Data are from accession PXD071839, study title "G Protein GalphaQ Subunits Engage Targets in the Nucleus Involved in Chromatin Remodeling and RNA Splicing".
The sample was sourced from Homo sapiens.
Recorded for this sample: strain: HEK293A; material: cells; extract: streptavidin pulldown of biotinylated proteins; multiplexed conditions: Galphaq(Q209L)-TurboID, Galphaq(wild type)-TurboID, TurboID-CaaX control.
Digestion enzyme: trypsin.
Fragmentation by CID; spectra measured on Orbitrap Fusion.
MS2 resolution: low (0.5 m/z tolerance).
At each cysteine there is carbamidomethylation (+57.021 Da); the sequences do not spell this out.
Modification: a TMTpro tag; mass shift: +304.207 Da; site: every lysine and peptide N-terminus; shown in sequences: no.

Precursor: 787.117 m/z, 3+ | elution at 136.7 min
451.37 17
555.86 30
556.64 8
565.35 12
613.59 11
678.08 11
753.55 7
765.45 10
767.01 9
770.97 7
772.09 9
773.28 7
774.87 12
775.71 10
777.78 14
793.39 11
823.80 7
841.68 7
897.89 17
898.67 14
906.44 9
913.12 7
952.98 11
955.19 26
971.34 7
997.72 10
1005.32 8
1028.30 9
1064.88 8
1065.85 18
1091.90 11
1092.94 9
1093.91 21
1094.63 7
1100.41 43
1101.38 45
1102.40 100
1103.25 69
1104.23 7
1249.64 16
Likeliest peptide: NMQDLVEDLKNK (0.99)
PTMs: only the fixed ones; Elemental formula: C84[13C]21H178N20[15N]6O31S; Theoretical neutral mass: 2358.3399 Da; Backbone bonds with an ion: 10 of 11; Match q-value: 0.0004; Precursor neutral mass: 2358.329 Da; Order not fixed by the main ion series: M2-Q3
Peak annotations: 451.37 y1 | 565.35 y2 | 997.72 y3 | 555.86 y4 2+ | 613.59 y5 2+ | 678.08 y6 2+ | 841.68 y9 2+ | 971.34 y11 2+ | 793.39 b4 | 906.44 b5 | 1249.64 b8 | 897.89 b10 2+ | 955.19 b11 2+